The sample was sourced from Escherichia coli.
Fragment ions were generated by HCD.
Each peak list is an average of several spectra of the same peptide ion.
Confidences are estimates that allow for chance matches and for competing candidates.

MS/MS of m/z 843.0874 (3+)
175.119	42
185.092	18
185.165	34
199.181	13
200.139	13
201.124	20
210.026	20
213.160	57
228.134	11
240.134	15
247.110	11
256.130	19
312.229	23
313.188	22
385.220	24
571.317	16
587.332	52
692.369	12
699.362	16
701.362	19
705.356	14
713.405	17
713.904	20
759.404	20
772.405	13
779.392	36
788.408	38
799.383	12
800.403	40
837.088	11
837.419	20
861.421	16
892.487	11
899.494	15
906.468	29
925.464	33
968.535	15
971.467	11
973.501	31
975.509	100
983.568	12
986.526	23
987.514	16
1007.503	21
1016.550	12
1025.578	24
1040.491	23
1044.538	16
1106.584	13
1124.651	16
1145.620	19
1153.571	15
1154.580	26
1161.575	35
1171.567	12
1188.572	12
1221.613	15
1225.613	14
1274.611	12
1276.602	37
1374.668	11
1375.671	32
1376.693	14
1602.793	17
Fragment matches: y1 +R (175.119); y5 (587.332); y6 +N (701.362); y7 +S (788.408); y8 +H (925.464); y9 +D (1040.491); y10 +L (1153.571); b3 +RID (385.220); b5 +WQ (699.362); b6 +T (800.403); b8 +PF (1044.538); b11 +TQT (1374.668); b13 +LD (1602.793); b14-H2O++ (861.421); a6 (772.405); p-H2O+++ (837.088); p-NH3+++ (837.419)
First choice: RIDWQTPFTQTLDHSNPPFAR [confident, 99%]
Share of listed intensity explained: 29%
Bond coverage: 11 of 20